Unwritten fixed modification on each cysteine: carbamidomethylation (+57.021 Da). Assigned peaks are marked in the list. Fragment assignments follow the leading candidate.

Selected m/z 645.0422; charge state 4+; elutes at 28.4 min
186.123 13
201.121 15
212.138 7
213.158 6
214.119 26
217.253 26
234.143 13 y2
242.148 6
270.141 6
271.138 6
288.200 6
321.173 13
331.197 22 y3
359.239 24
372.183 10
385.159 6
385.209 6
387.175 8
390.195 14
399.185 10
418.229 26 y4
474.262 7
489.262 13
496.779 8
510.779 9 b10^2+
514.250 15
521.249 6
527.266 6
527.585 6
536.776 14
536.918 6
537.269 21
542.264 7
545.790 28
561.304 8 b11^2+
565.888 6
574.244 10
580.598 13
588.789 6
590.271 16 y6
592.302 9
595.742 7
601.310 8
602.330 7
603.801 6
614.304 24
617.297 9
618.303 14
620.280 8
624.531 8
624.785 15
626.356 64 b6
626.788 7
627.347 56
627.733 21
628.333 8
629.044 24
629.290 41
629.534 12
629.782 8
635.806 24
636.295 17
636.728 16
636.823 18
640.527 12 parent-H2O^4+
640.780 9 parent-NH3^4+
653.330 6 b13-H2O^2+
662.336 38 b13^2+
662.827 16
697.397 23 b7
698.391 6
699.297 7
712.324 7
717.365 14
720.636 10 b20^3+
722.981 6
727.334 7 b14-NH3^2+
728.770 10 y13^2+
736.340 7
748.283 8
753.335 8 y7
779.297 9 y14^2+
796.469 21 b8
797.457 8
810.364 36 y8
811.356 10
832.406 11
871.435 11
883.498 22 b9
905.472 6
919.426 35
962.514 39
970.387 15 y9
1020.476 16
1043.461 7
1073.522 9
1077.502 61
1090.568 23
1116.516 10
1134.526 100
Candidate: AVGRLEAVSHTSDM(+15.99)HCGYGDSPSK 99%
Modified residues: oxidation on M14 | Elemental formula: C105H165N33O39S2 | Explained intensity: 25% | Protein match: Adenylyl cyclase-associated protein 1 (Cap1, P40124) | Position in protein: 14-37 | Stretches of unproven order: A1-E6, S12-D13, M14-H15, G19-D20, S23-K24

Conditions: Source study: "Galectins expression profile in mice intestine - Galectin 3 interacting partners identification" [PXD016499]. In terms of species, the sample is from Mus musculus. Experimental condition: strain: C57BL/6; material: jejunum enterocytes. Protease for the digest: trypsin. Tandem mass spectra were obtained by HCD.